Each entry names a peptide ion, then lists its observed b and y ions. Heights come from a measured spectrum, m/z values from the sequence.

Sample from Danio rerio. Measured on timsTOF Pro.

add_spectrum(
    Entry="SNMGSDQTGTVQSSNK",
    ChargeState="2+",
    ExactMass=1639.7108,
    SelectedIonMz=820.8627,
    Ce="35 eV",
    mzs=[202.082, 333.123, 348.188, 390.144, 435.220, 477.176, 563.278, 592.203, 662.347, 720.262, 763.394, 820.416, 821.309, 921.464, 979.379, 1049.522, 1078.447, 1164.549, 1206.505, 1251.581, 1293.538, 1308.603],
    intensities=[26, 51, 52, 59, 77, 30, 56, 43, 39, 65, 11, 100, 43, 58, 20, 12, 27, 51, 11, 11, 29, 61],
    ion=["b2", "b3", "y3", "b4", "y4", "b5", "y5", "b6", "y6", "b7", "y7", "y8", "b8", "y9", "b10", "y10", "b11", "y11", "b12", "y12", "b13", "y13"]
)

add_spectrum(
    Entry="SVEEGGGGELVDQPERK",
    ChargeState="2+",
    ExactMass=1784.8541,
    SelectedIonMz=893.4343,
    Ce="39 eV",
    mzs=[303.214, 316.150, 432.257, 445.193, 502.214, 529.309, 559.236, 616.257, 657.368, 673.279, 772.395, 802.321, 871.463, 915.405, 984.547, 1014.474, 1113.590, 1129.501, 1227.633, 1341.676, 1470.718],
    intensities=[52, 11, 29, 90, 48, 67, 27, 58, 100, 13, 32, 11, 12, 14, 40, 36, 54, 12, 21, 43, 11],
    ion=["y2", "b3", "y3", "b4", "b5", "y4", "b6", "b7", "y5", "b8", "y6", "b9", "y7", "b10", "y8", "b11", "y9", "b12", "y11", "y13", "y14"]
)

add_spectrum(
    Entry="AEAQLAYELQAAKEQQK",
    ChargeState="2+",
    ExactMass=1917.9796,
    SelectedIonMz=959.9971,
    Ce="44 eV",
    mzs=[272.124, 400.183, 403.230, 513.267, 532.273, 584.304, 660.367, 747.367, 802.442, 876.410, 1043.584, 1406.727],
    intensities=[63, 94, 33, 14, 100, 57, 41, 63, 14, 97, 48, 54],
    ion=["b3", "b4", "y3", "b5", "y4", "b6", "y5", "b7", "y7", "b8", "y9", "y12"]
)

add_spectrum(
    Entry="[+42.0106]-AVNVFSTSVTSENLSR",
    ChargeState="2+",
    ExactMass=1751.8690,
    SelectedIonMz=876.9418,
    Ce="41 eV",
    mzs=[213.123, 262.151, 327.166, 375.235, 426.235, 489.278, 573.303, 618.321, 660.335, 705.353, 761.383, 806.400, 848.415, 905.469, 992.501, 1048.531, 1093.548, 1180.580, 1327.649],
    intensities=[7, 18, 82, 16, 100, 36, 28, 17, 17, 38, 11, 33, 12, 14, 22, 7, 13, 18, 13],
    ion=["b2", "y2", "b3", "y3", "b4", "y4", "b5", "y5", "b6", "y6", "b7", "y7", "b8", "y8", "y9", "b10", "y10", "y11", "y12"]
)

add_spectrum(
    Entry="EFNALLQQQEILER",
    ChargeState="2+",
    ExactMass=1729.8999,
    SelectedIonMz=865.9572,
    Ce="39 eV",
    mzs=[277.118, 391.161, 417.246, 462.198, 530.330, 575.282, 659.372, 688.366, 787.431, 816.425, 915.489, 944.484, 1043.548, 1072.542, 1156.632, 1201.585, 1269.716, 1340.753, 1454.796],
    intensities=[34, 87, 100, 53, 66, 76, 13, 82, 15, 69, 29, 13, 71, 16, 40, 13, 19, 31, 16],
    ion=["b2", "b3", "y3", "b4", "y4", "b5", "y5", "b6", "y6", "b7", "y7", "b8", "y8", "b9", "y9", "b10", "y10", "y11", "y12"]
)

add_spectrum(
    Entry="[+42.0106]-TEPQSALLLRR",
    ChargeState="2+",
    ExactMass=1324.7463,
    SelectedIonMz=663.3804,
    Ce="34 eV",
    mzs=[273.108, 331.220, 370.161, 444.304, 498.219, 557.388, 585.251, 656.289, 670.472, 741.509, 769.373, 828.541, 882.457, 1053.653, 1151.642],
    intensities=[100, 39, 35, 64, 28, 30, 30, 28, 32, 27, 42, 68, 81, 61, 62],
    ion=["b2", "y2", "b3", "y3", "b4", "y4", "b5", "b6", "y5", "y6", "b7", "y7", "b8", "y9", "b10"]
)

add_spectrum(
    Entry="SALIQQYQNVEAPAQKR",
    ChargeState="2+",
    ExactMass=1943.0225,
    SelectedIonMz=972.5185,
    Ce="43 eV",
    mzs=[272.160, 303.214, 385.245, 431.272, 502.310, 513.303, 599.362, 641.362, 670.399, 799.442, 804.425, 898.510, 932.484, 1012.553, 1046.526, 1140.612, 1145.595, 1274.638, 1303.675, 1431.734, 1559.792],
    intensities=[85, 62, 87, 15, 59, 48, 100, 100, 43, 90, 69, 80, 18, 69, 20, 15, 62, 15, 18, 20, 38],
    ion=["b3", "y2", "b4", "y3", "y4", "b5", "y5", "b6", "y6", "y7", "b7", "y8", "b8", "y9", "b9", "y10", "b10", "b11", "y11", "y12", "y13"]
)

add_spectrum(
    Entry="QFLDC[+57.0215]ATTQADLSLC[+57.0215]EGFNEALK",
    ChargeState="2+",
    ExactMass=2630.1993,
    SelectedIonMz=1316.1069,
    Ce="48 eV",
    mzs=[260.197, 276.134, 331.234, 389.218, 460.277, 504.245, 574.320, 664.276, 721.388, 735.313, 778.409, 836.361, 907.452, 937.408, 1065.467, 1067.483, 1180.567, 1267.599],
    intensities=[34, 85, 55, 38, 45, 100, 29, 91, 57, 32, 14, 82, 28, 72, 31, 55, 28, 68],
    ion=["y2", "b2", "y3", "b3", "y4", "b4", "y5", "b5", "y6", "b6", "y7", "b7", "y8", "b8", "b9", "y9", "y10", "y11"]
)

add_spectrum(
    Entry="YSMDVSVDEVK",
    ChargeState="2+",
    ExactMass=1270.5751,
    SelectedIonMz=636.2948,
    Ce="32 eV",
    mzs=[251.103, 375.224, 382.143, 490.251, 497.170, 589.319, 596.238, 676.351, 683.271, 775.420, 782.339, 890.447, 897.366, 1021.487, 1108.519],
    intensities=[20, 22, 23, 36, 100, 28, 24, 89, 5, 37, 12, 77, 15, 30, 26],
    ion=["b2", "y3", "b3", "y4", "b4", "y5", "b5", "y6", "b6", "y7", "b7", "y8", "b8", "y9", "y10"]
)

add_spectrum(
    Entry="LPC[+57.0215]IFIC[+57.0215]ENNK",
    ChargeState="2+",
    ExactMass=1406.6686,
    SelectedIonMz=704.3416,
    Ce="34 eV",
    mzs=[211.144, 261.156, 371.175, 375.199, 484.259, 504.241, 631.327, 664.272, 744.411, 777.356, 904.442, 924.424, 1037.508, 1197.539],
    intensities=[7, 47, 100, 18, 25, 23, 31, 16, 20, 24, 64, 10, 48, 16],
    ion=["b2", "y2", "b3", "y3", "b4", "y4", "b5", "y5", "b6", "y6", "b7", "y7", "y8", "y9"]
)

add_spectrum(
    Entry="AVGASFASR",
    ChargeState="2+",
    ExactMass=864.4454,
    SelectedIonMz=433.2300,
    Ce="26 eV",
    mzs=[262.151, 333.188, 480.257, 567.289, 604.309, 638.326, 695.347, 794.416],
    intensities=[13, 18, 16, 24, 10, 17, 100, 9],
    ion=["y2", "y3", "y4", "y5", "b7", "y6", "y7", "y8"]
)